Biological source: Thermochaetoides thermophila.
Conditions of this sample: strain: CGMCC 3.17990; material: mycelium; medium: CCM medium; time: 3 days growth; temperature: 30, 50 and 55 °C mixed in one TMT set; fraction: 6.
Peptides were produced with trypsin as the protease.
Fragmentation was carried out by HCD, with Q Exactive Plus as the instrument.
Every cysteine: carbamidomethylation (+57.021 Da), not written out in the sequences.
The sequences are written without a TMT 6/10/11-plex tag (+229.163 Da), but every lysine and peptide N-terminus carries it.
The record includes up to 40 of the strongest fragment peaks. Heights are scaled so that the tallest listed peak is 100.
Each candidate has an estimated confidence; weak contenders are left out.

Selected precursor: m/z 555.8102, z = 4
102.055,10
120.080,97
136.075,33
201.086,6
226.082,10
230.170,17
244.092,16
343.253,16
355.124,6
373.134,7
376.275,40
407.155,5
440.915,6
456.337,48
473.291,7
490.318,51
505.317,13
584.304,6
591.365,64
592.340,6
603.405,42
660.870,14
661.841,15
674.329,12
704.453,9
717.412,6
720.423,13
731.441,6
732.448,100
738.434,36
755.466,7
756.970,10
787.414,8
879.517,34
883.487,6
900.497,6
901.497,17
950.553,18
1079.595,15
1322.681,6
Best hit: NNTDLLHEIITSLEK with a sodium ion in place of a proton (+21.982 Da); the site is not settled
Match probability: 40%
Neutral mass: 2219.212 Da
Peak annotations: 102.055 = immonium E; 230.170 = tag ion; 376.275 = y1; 440.915 = y9^3; 505.317 = y2; 592.340 = y8^2; 660.870 = y9^2; 674.329 = b4; 717.412 = y10^2; 787.414 = b5; 900.497 = b6